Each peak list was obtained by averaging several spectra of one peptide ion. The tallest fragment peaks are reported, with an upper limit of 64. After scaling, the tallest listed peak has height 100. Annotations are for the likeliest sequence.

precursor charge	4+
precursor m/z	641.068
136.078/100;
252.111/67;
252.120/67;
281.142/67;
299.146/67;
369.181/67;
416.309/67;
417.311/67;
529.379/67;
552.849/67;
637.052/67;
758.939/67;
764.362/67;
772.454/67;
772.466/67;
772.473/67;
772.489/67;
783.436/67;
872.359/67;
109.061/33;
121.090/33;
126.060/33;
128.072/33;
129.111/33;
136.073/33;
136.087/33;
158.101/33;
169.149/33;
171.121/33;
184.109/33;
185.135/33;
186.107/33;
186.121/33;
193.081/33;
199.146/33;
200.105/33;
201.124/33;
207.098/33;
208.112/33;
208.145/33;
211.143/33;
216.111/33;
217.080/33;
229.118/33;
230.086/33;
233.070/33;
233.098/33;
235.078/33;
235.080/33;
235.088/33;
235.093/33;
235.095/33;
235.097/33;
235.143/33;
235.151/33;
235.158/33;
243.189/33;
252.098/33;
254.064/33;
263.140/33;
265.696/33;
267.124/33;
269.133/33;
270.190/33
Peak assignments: 129.111 imm(R); 136.073 imm(Y); 235.080 b2-NH3; 252.111 b2; 416.309 y3; 529.379 y4; 772.454 y12-H2O(2+); 772.466 y6; 872.359 b8
ID: NHYVEGGDAGNRENYINELIKR
Confidence: 0.60
Other possibilities: other - 0.40

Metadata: Sample from Zea mays. The data were collected using CID fragmentation.